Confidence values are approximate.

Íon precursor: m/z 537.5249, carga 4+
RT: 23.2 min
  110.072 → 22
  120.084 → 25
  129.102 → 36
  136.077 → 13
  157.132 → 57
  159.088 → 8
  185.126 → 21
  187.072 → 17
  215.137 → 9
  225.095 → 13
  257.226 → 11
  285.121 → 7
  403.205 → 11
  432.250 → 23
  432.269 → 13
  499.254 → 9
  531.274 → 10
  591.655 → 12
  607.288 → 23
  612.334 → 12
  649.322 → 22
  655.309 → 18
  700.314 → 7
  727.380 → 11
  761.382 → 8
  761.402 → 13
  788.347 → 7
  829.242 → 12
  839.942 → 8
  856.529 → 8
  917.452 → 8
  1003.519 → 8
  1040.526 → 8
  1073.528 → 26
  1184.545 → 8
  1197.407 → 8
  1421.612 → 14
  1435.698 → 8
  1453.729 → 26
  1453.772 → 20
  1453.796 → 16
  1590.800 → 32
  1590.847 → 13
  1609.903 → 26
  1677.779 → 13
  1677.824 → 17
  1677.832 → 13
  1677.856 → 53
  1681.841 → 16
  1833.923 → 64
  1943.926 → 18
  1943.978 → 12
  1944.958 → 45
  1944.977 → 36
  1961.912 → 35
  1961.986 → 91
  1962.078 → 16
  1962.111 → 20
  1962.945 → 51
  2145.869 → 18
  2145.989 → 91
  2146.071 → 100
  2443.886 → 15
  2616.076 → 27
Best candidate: ALEGVSHFFRELAEEKRE
ID confidence: 90%
PTMs: none | Elemental formula: C95H147N27O30 | Calculated mass: 2146.0807 Da | Error: -4.8 ppm | Share of listed intensity explained: 28% | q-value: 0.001
Fragment annotation: 110.07: H immonium, 157.13: a2, 185.13: b2, 432.25: y3, 727.38: y11^2+, 761.38: y6, 917.45: y15^2+, 1003.52: y8, 1435.70: y11-H2O, 1453.73: y11, 1590.80: y12, 1677.83: y13, 1833.92: y15, 1944.96: y16-H2O, 1962.95: y16

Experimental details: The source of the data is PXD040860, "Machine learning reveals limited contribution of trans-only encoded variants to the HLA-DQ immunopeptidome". The biological material was derived from Homo sapiens. The peptides were not produced by a protease digestion step. Data were collected on TripleTOF 5600.